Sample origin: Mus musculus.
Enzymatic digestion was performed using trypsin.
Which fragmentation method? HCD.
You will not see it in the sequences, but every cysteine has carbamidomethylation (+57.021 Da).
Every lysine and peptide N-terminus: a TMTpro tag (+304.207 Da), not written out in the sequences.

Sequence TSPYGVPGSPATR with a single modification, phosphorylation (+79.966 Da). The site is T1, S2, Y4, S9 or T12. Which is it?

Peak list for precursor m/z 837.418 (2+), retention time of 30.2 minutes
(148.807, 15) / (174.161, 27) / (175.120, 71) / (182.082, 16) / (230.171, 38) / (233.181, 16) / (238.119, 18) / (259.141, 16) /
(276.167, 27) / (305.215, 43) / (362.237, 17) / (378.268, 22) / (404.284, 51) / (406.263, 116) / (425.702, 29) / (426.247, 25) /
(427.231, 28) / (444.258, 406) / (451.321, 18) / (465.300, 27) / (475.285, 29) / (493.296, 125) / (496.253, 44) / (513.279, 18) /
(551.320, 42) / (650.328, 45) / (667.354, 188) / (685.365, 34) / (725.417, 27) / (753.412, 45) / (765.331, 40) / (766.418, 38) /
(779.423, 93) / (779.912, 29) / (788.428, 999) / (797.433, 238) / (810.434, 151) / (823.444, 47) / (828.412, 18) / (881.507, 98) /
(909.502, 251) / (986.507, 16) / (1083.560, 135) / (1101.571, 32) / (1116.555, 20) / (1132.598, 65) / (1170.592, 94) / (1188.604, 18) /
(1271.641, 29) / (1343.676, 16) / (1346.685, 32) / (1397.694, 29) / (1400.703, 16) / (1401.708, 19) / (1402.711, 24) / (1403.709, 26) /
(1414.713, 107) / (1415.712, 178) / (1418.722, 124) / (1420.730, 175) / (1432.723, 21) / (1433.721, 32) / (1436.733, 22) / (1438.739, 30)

Judged by y2 at 276.167 and y4 at 444.258, the fit is to S9 and not to T12. What is seen for b4 at 753.412, b5 at 810.434 and b6 at 909.502 fits S9 and does not fit Y4. Placement on S9 fits b2 at 493.296, b5 at 810.434 and b6 at 909.502; placement on S2 does not. So it is S9: TSPYGVPGS[+79.9663]PATR.

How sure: 99%
Interpreted peaks: 788.43 prec-H3PO4^2; 444.26 y4; 909.50 b6; 667.35 y7-H3PO4; 810.43 b5; 1083.56 y11-H3PO4; 493.30 b2; 406.26 b1; 881.51 a6; 1170.59 y12-H3PO4; 175.12 y1; 1132.60 b9-H3PO4; 823.44 y9-H3PO4; 753.41 b4; 305.22 whole tag; 765.33 y7; 766.42 y8-H3PO4; 475.29 b2-H2O; 427.23 y4-NH3; 465.30 a2; 725.42 a4; 276.17 y2; 426.25 y4-H2O; 378.27 a1; 828.41 prec-H2O^2; 513.28 y5-H3PO4; 986.51 y10-H3PO4; 259.14 y2-NH3